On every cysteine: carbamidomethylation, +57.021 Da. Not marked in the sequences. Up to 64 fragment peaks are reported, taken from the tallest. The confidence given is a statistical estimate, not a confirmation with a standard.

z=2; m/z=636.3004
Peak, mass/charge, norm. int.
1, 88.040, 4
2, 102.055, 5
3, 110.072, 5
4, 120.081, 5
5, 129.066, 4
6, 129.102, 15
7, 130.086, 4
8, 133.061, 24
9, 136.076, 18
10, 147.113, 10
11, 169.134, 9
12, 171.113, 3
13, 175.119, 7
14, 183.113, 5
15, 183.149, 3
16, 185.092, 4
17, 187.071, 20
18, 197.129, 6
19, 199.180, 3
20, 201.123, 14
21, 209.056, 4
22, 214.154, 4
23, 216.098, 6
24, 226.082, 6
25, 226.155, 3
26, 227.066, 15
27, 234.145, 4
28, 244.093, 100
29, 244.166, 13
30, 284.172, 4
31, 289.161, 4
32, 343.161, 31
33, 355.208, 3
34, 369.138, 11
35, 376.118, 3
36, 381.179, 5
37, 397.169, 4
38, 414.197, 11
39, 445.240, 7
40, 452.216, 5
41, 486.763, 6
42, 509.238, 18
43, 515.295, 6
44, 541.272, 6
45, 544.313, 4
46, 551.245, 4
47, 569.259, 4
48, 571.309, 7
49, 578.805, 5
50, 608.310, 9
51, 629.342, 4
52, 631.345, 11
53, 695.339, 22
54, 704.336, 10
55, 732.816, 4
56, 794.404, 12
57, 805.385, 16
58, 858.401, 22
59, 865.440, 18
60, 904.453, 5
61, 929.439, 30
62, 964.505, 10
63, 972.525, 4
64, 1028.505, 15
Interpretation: DQVAYSVGAM[+15.9949]SK (prob. 99%)
PTMs: oxidation on M10 | Chemical formula: C53H86N14O20S | Precursor error: -0.1 ppm | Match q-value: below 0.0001 | Measured neutral mass: 1270.586 Da | Order not shown by the fragments: D1-Q2
Peak assignments: 244.093 b2, 343.161 b3, 929.439 y9, 695.339 y7, 858.401 y8, 509.238 y5, 865.440 y9-CH4SO, 136.076 Y immonium, 129.102 y1-H2O, 1028.505 y10, 227.066 b2-NH3, 794.404 y8-CH4SO, 631.345 y7-CH4SO, 414.197 b4, 964.505 y10-CH4SO, 147.113 y1, 608.310 y6, 445.240 y5-CH4SO, 226.082 b2-H2O, 216.098 a2, 381.179 y3, 452.216 y4, 129.066 internal GA, 397.169 b4-NH3, 88.040 a1, 234.145 y2, 130.086 y1-NH3, 171.113 internal VA

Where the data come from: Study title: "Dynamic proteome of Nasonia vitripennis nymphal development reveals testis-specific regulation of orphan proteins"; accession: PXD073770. Sampled organism(s): Nasonia vitripennis. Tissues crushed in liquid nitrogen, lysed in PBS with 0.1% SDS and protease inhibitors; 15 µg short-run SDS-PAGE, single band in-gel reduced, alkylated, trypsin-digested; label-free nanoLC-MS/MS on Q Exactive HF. The proteins underwent trypsin digestion. Spectra from Q Exactive HF.